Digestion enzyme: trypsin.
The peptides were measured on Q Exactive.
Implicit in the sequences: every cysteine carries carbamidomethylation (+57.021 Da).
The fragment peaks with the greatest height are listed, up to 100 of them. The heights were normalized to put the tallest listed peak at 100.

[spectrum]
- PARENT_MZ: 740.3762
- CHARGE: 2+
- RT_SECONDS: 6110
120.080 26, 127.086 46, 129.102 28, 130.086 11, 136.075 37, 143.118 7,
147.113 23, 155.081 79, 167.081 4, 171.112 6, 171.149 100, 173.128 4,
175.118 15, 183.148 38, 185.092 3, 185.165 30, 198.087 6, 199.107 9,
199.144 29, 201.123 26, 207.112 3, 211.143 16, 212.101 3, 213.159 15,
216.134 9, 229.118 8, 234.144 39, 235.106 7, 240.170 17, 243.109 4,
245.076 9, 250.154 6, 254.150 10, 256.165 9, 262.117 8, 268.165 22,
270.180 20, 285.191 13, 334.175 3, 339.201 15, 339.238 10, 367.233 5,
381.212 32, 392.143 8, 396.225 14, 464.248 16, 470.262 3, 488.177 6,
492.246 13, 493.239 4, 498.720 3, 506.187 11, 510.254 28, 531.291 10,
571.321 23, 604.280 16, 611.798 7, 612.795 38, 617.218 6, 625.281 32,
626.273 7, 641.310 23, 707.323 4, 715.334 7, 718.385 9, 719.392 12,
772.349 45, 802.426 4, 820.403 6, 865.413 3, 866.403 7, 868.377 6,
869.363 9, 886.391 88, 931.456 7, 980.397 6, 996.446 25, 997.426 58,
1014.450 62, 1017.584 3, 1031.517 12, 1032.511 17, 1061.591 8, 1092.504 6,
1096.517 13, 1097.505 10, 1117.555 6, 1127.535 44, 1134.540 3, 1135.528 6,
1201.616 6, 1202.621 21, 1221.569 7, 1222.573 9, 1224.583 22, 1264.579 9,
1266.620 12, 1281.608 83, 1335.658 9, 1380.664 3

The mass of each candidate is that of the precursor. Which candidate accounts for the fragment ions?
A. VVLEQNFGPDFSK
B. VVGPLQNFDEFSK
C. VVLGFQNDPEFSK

B fits best.

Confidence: firm
Assigned peaks: [(120.08, "Imm-F"), (127.09, "internal GP-CO"), (129.10, "y1-H2O"), (130.09, "y1-NH3"), (147.11, "y1"), (155.08, "internal GP"), (171.15, "a2"), (183.15, "internal PL-CO"), (199.14, "b2"), (207.11, "internal FS-CO"), (211.14, "internal PL"), (216.13, "y2-H2O"), (234.14, "y2"), (235.11, "internal FS"), (243.11, "internal QN"), (245.08, "internal DE"), (254.15, "internal VGP"), (256.17, "b3"), (262.12, "internal NF"), (268.17, "internal GPL"), (339.20, "internal PLQ"), (367.23, "internal VGPL"), (381.21, "y3"), (392.14, "internal FDE"), (396.23, "internal GPLQ"), (492.25, "y4-H2O"), (498.72, "y8-H2O(2+)"), (506.19, "internal NFDE"), (510.25, "y4"), (604.28, "y10-NH3(2+)"), (612.80, "y10(2+)"), (625.28, "y5"), (641.31, "y11(2+)"), (715.33, "internal PLQNFD"), (772.35, "y6"), (868.38, "y7-H2O"), (869.36, "y7-NH3"), (886.39, "y7"), (996.45, "y8-H2O"), (997.43, "y8-NH3"), (1014.45, "y8"), (1127.54, "y9"), (1224.58, "y10"), (1264.58, "y11-NH3"), (1281.61, "y11"), (1380.66, "y12")]